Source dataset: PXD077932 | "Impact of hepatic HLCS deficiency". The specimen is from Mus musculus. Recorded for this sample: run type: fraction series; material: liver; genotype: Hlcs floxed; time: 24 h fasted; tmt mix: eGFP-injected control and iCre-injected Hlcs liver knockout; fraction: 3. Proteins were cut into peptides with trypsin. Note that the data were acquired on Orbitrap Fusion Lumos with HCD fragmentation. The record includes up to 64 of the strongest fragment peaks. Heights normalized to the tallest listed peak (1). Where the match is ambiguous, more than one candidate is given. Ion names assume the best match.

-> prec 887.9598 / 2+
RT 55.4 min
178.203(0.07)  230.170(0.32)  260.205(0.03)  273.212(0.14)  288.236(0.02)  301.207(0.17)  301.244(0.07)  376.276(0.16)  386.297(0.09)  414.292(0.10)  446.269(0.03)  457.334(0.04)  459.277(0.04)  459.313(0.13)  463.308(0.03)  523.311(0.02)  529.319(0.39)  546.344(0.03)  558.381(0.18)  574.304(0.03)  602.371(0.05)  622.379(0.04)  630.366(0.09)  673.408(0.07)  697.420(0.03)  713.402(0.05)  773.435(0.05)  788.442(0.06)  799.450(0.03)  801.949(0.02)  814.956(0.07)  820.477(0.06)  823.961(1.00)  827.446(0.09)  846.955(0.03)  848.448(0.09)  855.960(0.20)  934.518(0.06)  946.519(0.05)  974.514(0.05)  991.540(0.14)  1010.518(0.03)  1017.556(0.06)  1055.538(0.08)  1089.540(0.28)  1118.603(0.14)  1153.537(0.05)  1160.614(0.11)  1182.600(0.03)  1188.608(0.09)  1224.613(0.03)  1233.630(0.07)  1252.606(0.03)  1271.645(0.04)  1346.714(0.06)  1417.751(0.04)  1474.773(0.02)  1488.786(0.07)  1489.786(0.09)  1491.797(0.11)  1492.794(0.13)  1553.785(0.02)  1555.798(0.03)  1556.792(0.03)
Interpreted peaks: 529.319 -> b3, 230.170 -> whole tag, 1089.540 -> b8-CH4SO, 855.960 -> p-CH4SO++, 558.381 -> y3-CH4SO, 301.207 -> b1, 376.276 -> y1, 273.212 -> a1, 459.313 -> y2-CH4SO, 414.292 -> b2, 630.366 -> b4, 1188.608 -> b9-CH4SO, 827.446 -> b6-CH4SO, 386.297 -> a2, 673.408 -> y4-CH4SO, 934.518 -> y6-CH4SO, 820.477 -> y5-CH4SO, 1153.537 -> b8, 974.514 -> b7-CH4SO, 713.402 -> b5-CH4SO, 602.371 -> a4, 622.379 -> y3, 1224.613 -> a9, 1182.600 -> y8-CH4SO, 1252.606 -> b9, 523.311 -> y2
Candidate peptides: {"(tmt)-ALDTM(ox)NFDVM(ox)K(tmt)": 0.99}
Mods: a TMT 6/10/11-plex tag on the N-terminus, oxidation on M5, oxidation on M10 and a TMT 6/10/11-plex tag on K11 | Calculated monoisotopic mass: 1773.9047 Da | Share of listed intensity explained: 49% | Bonds covered: 7 of 10 | Protein: Polyadenylate-binding protein (Pabpc4, Q6PHQ9) | Position in protein: 68-78 | Organism: Mus musculus | Measured neutral mass: 1773.905 Da